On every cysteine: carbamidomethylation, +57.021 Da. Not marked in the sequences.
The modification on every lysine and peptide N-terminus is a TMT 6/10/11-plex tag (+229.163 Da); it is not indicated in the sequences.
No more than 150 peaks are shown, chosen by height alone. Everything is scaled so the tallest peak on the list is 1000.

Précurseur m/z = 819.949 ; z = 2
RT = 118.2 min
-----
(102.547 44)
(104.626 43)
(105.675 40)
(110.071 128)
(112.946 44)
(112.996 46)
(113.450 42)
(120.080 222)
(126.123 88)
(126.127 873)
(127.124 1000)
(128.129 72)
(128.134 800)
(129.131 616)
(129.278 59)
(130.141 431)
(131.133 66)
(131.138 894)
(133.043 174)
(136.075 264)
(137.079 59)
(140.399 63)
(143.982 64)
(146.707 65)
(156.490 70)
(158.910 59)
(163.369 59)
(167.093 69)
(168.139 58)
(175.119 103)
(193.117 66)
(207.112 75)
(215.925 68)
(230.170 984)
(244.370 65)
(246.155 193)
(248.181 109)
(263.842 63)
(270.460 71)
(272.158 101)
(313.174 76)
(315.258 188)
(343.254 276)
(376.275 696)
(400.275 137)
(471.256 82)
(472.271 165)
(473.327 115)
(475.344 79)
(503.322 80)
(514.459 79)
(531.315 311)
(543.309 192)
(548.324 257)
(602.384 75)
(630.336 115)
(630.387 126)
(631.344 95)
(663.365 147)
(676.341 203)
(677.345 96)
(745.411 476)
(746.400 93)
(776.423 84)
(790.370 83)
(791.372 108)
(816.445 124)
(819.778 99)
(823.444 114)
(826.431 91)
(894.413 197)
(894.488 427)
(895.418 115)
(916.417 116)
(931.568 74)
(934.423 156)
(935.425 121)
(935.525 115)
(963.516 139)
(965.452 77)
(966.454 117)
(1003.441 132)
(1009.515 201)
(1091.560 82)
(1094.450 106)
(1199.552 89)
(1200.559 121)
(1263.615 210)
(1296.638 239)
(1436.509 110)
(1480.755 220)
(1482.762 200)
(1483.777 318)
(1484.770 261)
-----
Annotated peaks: 120.080 [Imm-F] | 126.123 [tag reporter] | 126.127 [tag reporter] | 127.124 [tag reporter] | 128.129 [tag reporter] | 128.134 [tag reporter] | 129.131 [tag reporter] | 130.141 [tag reporter] | 131.133 [tag reporter] | 131.138 [tag reporter] | 230.170 [whole tag] | 315.258 [a1] | 343.254 [b1] | 376.275 [y1] | 400.275 [b2] | 503.322 [a3] | 531.315 [b3] | 548.324 [y3] | 630.387 [b4] | 745.411 [b5] | 816.445 [b6] | 823.444 [y5] | 894.488 [y6] | 935.525 [a7] | 963.516 [b7] | 1009.515 [y7] | 1263.615 [b10] | 1296.638 [y10]
Likeliest peptide: LGMVDAFQGDK, probability 99%
Calculated monoisotopic mass: 1637.8853 Da
Explained intensity: 59%
Bond coverage: 9 of 10
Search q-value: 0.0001
Protein's organism: Felis catus
Order not shown by the fragments: G9-D10

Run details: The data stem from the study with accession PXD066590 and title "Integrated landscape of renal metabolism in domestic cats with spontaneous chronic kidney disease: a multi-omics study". Material from Felis catus was analysed. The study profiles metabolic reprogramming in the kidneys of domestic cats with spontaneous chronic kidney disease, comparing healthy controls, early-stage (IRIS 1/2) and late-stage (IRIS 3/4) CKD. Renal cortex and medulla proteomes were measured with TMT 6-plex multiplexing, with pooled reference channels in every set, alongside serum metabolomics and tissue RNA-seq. Protease for the digest: trypsin. Data acquired on Orbitrap Fusion Lumos.